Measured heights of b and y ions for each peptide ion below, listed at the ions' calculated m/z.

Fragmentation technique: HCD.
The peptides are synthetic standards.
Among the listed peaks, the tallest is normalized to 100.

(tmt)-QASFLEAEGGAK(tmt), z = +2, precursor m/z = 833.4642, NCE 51
MZ 358.229 INT 100 b1+
MZ 376.276 INT 16 y1+
MZ 429.266 INT 51 b2+
MZ 447.313 INT 4 y2+
MZ 504.334 INT 5 y3+
MZ 516.298 INT 54 b3+
MZ 561.356 INT 8 y4+
MZ 619.335 INT 1 y10++
MZ 663.366 INT 18 b4+
MZ 690.398 INT 2 y5+
MZ 761.435 INT 2 y6+
MZ 776.450 INT 7 b5+
MZ 905.493 INT 3 b6+

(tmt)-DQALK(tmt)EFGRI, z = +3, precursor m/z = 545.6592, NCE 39
MZ 132.102 INT 10 y1+
MZ 345.197 INT 100 b1+
MZ 473.256 INT 40 b2+
MZ 489.800 INT 10 y6++
MZ 492.293 INT 40 y4+
MZ 507.821 INT 90 b5++
MZ 544.293 INT 40 b3+
MZ 572.342 INT 100 b6++
MZ 581.861 INT 10 y8++
MZ 645.877 INT 50 b7++
MZ 657.377 INT 10 b4+
MZ 674.387 INT 40 b8++

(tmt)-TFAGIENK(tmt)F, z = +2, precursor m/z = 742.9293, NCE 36
MZ 331.218 INT 100 b1+
MZ 478.286 INT 83 b2+
MZ 523.344 INT 42 y2+
MZ 549.323 INT 78 b3+
MZ 606.345 INT 97 b4+
MZ 637.387 INT 90 y3+
MZ 660.390 INT 48 b8++
MZ 719.429 INT 73 b5+
MZ 766.430 INT 80 y4+
MZ 848.472 INT 70 b6+
MZ 879.514 INT 24 y5+
MZ 936.535 INT 86 y6+
MZ 962.514 INT 39 b7+
MZ 1007.572 INT 77 y7+
MZ 1154.641 INT 68 y8+